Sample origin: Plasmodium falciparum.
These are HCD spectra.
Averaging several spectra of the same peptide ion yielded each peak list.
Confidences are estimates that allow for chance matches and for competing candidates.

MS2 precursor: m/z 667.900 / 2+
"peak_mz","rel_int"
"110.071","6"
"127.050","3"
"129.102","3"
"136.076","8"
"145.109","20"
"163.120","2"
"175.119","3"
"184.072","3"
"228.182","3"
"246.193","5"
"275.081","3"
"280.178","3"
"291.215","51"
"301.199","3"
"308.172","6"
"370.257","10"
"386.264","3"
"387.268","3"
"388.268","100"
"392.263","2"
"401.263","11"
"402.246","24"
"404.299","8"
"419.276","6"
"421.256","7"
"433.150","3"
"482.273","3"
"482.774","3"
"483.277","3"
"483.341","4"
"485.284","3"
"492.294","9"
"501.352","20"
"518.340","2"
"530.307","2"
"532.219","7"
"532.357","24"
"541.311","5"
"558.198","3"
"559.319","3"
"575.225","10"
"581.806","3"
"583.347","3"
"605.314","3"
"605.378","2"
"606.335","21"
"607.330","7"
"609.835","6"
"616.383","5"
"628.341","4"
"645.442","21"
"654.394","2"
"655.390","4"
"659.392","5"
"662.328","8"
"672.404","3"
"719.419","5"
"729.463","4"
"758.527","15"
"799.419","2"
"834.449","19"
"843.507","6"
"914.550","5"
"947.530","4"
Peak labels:
  291.215 y1 +K[iTRAQ4plex]
  388.268 y2 +P
  501.352 y3 +I
  616.383 y4 +D
  729.463 y5 +L
  843.507 y6 +N
  914.550 y7 +A
  308.172 b1 +[iTRAQ4plex]-Y
  421.256 b2 +I
  492.294 b3 +A
  606.335 b4 +N
  719.419 b5 +L
  834.449 b6 +D
  947.530 b7 +I
  370.257 y2-H2O
  483.341 y3-H2O
  280.178 a1
  659.392 precursor-NH3(2+)
  136.076 immonium Y
  145.109 whole tag
  607.330 b4 isotope
First choice: [iTRAQ4plex]-YIANLDIPK[iTRAQ4plex] (confident, 99%)
Theoretical neutral mass: 1333.7849 Da | Residues whose order the peaks leave open: none